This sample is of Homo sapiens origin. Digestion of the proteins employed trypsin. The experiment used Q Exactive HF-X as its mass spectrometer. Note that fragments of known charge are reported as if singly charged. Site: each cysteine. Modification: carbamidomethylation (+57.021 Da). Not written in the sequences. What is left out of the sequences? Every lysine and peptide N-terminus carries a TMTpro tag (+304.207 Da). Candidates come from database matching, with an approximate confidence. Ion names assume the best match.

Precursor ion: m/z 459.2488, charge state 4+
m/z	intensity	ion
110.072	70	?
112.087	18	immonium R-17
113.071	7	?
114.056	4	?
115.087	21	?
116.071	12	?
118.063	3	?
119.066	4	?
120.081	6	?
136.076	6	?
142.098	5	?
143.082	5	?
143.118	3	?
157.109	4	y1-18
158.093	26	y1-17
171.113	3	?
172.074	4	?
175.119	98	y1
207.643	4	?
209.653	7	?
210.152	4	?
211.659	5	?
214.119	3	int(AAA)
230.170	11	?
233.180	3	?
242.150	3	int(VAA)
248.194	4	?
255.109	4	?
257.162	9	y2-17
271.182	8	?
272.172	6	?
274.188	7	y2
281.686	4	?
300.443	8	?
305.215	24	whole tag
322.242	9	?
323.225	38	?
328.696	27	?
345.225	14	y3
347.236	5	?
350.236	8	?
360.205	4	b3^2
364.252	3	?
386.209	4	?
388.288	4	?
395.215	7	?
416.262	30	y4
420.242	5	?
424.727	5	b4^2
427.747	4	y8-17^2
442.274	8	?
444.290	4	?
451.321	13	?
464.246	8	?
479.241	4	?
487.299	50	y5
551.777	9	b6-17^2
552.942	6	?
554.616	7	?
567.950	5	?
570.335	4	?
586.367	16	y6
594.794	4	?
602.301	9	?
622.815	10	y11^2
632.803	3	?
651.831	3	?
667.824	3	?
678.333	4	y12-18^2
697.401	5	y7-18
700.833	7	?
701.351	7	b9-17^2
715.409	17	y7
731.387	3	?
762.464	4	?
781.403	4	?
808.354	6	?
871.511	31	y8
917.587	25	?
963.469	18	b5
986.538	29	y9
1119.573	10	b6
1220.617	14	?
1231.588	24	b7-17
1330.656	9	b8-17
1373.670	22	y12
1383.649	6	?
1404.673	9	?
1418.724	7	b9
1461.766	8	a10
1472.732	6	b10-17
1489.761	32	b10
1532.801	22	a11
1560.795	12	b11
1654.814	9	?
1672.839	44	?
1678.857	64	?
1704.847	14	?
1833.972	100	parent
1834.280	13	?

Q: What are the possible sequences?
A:
- REEEDREVAAAVR (very strong)